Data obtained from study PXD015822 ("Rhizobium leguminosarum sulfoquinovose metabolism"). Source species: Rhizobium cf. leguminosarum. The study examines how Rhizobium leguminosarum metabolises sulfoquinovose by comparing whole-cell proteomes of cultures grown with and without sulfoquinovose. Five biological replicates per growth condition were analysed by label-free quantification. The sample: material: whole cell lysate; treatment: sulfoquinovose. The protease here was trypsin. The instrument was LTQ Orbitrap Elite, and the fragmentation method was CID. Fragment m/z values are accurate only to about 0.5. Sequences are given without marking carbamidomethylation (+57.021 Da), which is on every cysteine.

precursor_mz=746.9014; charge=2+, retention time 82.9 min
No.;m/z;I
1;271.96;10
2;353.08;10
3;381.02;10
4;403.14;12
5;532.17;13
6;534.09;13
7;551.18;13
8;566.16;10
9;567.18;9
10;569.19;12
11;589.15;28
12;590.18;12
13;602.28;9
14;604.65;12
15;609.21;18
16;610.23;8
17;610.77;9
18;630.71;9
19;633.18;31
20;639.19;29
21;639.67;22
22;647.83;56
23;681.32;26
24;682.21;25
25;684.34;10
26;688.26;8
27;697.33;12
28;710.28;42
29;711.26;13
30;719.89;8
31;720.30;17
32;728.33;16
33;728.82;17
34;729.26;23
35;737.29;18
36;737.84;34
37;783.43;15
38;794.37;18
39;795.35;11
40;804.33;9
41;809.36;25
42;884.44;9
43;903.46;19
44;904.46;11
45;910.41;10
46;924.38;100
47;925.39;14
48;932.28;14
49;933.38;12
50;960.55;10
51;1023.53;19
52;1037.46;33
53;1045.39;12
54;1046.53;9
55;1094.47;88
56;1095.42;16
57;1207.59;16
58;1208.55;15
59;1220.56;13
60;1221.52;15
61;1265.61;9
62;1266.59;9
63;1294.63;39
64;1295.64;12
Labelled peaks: y_5 at 609.21, y_6 +T at 710.28, y_7 +V at 809.36, y_8 +D at 924.38, y_9 +I at 1037.46, y_10 +G at 1094.47, y_11 +L at 1207.59, y_12 +S at 1294.63, y_12^2 at 647.83, y_13^2 +V at 697.33, b_6 at 569.19, b_7 +D at 684.34, b_8 +V at 783.43, b_9 +T at 884.44, p-H2O^2 at 737.84, y_5 isotope at 610.23, y_6 isotope at 711.26, y_8 isotope at 925.39, y_10 isotope at 1095.42, y_11 isotope at 1208.55, y_12 isotope at 1295.64
Plausible peptides:
* VVSLGIDVTDEFAK, very likely, 90%
Modified residues: none
Formula: C67H109N15O23
Precursor mass error: +4.1 ppm
Matched intensity: 49%
Bonds covered: 9 of 13
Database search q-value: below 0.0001
Precursor neutral mass: 1491.788 Da